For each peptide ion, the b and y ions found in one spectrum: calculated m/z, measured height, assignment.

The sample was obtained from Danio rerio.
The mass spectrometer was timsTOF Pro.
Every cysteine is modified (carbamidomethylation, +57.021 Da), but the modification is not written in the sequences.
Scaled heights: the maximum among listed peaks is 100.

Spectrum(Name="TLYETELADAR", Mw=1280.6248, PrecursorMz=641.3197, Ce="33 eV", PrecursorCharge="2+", peaks=[
    (246.156, 64, "y2"),
    (361.183, 45, "y3"),
    (378.202, 53, "b3"),
    (432.220, 36, "y4"),
    (507.245, 65, "b4"),
    (545.304, 63, "y5"),
    (608.293, 83, "b5"),
    (674.347, 75, "y6"),
    (775.394, 100, "y7"),
    (850.419, 41, "b7"),
    (904.437, 59, "y8"),
    (1067.500, 31, "y9"),
    (1180.584, 25, "y10")
])

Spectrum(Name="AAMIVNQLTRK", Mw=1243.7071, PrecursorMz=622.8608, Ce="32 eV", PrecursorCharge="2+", peaks=[
    (274.122, 95, "b3"),
    (303.214, 12, "y2"),
    (387.206, 30, "b4"),
    (404.262, 29, "y3"),
    (486.274, 66, "b5"),
    (517.346, 86, "y4"),
    (600.317, 6, "b6"),
    (645.404, 65, "y5"),
    (728.376, 26, "b7"),
    (759.447, 81, "y6"),
    (841.460, 12, "b8"),
    (858.516, 100, "y7"),
    (942.508, 13, "b9"),
    (971.600, 32, "y8"),
    (1098.609, 5, "b10"),
    (1102.640, 17, "y9")
])

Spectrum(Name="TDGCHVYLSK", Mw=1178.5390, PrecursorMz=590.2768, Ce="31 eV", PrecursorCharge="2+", peaks=[
    (234.145, 74, "y2"),
    (274.103, 57, "b3"),
    (347.229, 48, "y3"),
    (434.134, 50, "b4"),
    (510.292, 100, "y4"),
    (571.193, 26, "b5"),
    (609.361, 33, "y5"),
    (670.261, 58, "b6"),
    (746.420, 64, "y6"),
    (833.325, 75, "b7"),
    (946.409, 56, "b8"),
    (963.472, 12, "y8"),
    (1078.499, 44, "y9")
])

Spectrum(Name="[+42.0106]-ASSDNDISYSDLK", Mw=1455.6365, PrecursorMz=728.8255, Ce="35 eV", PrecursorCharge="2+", peaks=[
    (260.197, 6, "y2"),
    (375.224, 26, "y3"),
    (403.146, 12, "b4"),
    (462.256, 28, "y4"),
    (517.189, 12, "b5"),
    (625.319, 29, "y5"),
    (632.216, 21, "b6"),
    (712.351, 100, "y6"),
    (745.300, 23, "b7"),
    (825.435, 32, "y7"),
    (832.332, 18, "b8"),
    (940.462, 23, "y8"),
    (1054.505, 16, "y9"),
    (1169.532, 16, "y10"),
    (1256.564, 5, "y11")
])

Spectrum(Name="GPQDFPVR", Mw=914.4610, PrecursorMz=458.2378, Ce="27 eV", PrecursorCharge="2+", peaks=[
    (274.187, 82, "y2"),
    (371.240, 75, "y3"),
    (398.167, 72, "b4"),
    (518.309, 100, "y4"),
    (545.235, 64, "b5"),
    (633.336, 44, "y5"),
    (761.394, 93, "y6")
])

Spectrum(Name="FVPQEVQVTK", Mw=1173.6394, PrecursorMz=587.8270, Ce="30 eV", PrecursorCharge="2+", peaks=[
    (247.144, 26, "b2"),
    (248.160, 30, "y2"),
    (347.229, 40, "y3"),
    (472.255, 49, "b4"),
    (475.287, 28, "y4"),
    (574.356, 17, "y5"),
    (703.398, 44, "y6"),
    (831.457, 53, "y7"),
    (928.510, 100, "y8")
])

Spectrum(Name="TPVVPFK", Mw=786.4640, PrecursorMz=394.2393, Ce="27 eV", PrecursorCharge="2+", peaks=[
    (199.108, 1, "b2"),
    (294.181, 37, "y2"),
    (298.176, 11, "b3"),
    (391.234, 100, "y3"),
    (397.245, 9, "b4"),
    (490.302, 34, "y4"),
    (494.297, 3, "b5"),
    (589.371, 7, "y5"),
    (686.424, 6, "y6")
])

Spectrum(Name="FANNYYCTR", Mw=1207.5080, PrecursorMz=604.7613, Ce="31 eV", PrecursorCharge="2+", peaks=[
    (276.167, 16, "y2"),
    (333.156, 21, "b3"),
    (436.197, 98, "y3"),
    (447.199, 32, "b4"),
    (599.261, 100, "y4"),
    (610.262, 18, "b5"),
    (762.324, 32, "y5"),
    (876.367, 23, "y6"),
    (990.410, 41, "y7"),
    (1061.447, 23, "y8")
])

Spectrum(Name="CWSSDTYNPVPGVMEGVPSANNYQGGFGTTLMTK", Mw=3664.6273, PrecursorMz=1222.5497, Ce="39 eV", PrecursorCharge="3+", peaks=[
    (248.160, 7, "y2"),
    (379.201, 8, "y3"),
    (434.149, 29, "b3"),
    (492.285, 7, "y4"),
    (521.181, 10, "b4"),
    (593.333, 53, "y5"),
    (636.208, 23, "b5"),
    (652.321, 22, "y12^2"),
    (694.380, 18, "y6"),
    (709.343, 17, "y13^2"),
    (737.256, 23, "b6"),
    (751.402, 17, "y7"),
    (766.364, 47, "y14^2"),
    (801.883, 8, "y15^2"),
    (845.399, 23, "y16^2"),
    (893.925, 100, "y17^2"),
    (898.470, 17, "y8"),
    (900.319, 19, "b7"),
    (943.459, 18, "y18^2"),
    (955.492, 19, "y9"),
    (971.970, 32, "y19^2"),
    (1012.513, 17, "y10"),
    (1014.362, 29, "b8"),
    (1036.491, 39, "y20^2"),
    (1102.012, 8, "y21^2"),
    (1111.415, 8, "b9"),
    (1140.572, 26, "y11"),
    (1151.546, 9, "y22^2"),
    (1180.057, 7, "y23^2"),
    (1210.483, 50, "b10"),
    (1228.583, 50, "y24^2"),
    (1278.117, 7, "y25^2"),
    (1307.536, 36, "b11"),
    (1326.643, 8, "y26^2"),
    (1383.665, 18, "y27^2"),
    (1463.626, 19, "b13"),
    (1594.667, 9, "b14"),
    (1616.750, 15, "y31^2"),
    (1660.266, 7, "y32^2")
])

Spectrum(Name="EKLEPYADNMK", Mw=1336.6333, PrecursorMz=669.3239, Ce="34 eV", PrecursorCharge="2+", peaks=[
    (258.145, 7, "b2"),
    (278.153, 3, "y2"),
    (371.229, 31, "b3"),
    (392.196, 9, "y3"),
    (500.271, 30, "b4"),
    (507.223, 10, "y4"),
    (578.260, 15, "y5"),
    (597.324, 3, "b5"),
    (741.324, 9, "y6"),
    (760.388, 5, "b6"),
    (831.425, 1, "b7"),
    (838.376, 100, "y7"),
    (946.452, 3, "b8"),
    (967.419, 22, "y8"),
    (1060.495, 4, "b9"),
    (1080.503, 27, "y9"),
    (1191.535, 2, "b10")
])

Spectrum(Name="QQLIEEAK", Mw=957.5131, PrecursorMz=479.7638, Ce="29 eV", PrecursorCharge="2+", peaks=[
    (218.150, 46, "y2"),
    (257.124, 18, "b2"),
    (347.193, 22, "y3"),
    (370.208, 36, "b3"),
    (476.235, 82, "y4"),
    (483.293, 27, "b4"),
    (589.319, 35, "y5"),
    (612.335, 26, "b5"),
    (702.403, 100, "y6"),
    (741.378, 8, "b6"),
    (812.415, 20, "b7"),
    (830.462, 11, "y7")
])

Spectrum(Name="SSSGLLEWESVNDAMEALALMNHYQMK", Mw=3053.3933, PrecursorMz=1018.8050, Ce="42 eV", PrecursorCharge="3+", peaks=[
    (278.153, 11, "y2"),
    (432.209, 46, "b5"),
    (532.754, 26, "y8^2"),
    (545.293, 19, "b6"),
    (569.275, 11, "y4"),
    (660.334, 41, "y11^2"),
    (674.336, 43, "b7"),
    (706.334, 53, "y5"),
    (820.377, 32, "y6"),
    (860.415, 36, "b8"),
    (940.429, 100, "y16^2"),
    (989.457, 20, "b9"),
    (989.963, 36, "y17^2"),
    (1033.479, 36, "y18^2"),
    (1064.502, 9, "y8"),
    (1076.490, 38, "b10"),
    (1098.000, 12, "y19^2"),
    (1191.040, 40, "y20^2"),
    (1255.561, 10, "y21^2"),
    (1312.103, 10, "y22^2")
])

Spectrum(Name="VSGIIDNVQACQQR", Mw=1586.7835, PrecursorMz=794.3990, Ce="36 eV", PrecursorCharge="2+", peaks=[
    (244.129, 70, "b3"),
    (303.178, 79, "y2"),
    (357.213, 100, "b4"),
    (431.236, 37, "y3"),
    (470.297, 58, "b5"),
    (585.324, 48, "b6"),
    (591.267, 47, "y4"),
    (662.304, 29, "y5"),
    (699.367, 40, "b7"),
    (790.362, 57, "y6"),
    (798.436, 65, "b8"),
    (889.431, 48, "y7"),
    (926.494, 35, "b9"),
    (997.531, 23, "b10"),
    (1003.474, 23, "y8"),
    (1118.501, 65, "y9"),
    (1231.585, 14, "y10")
])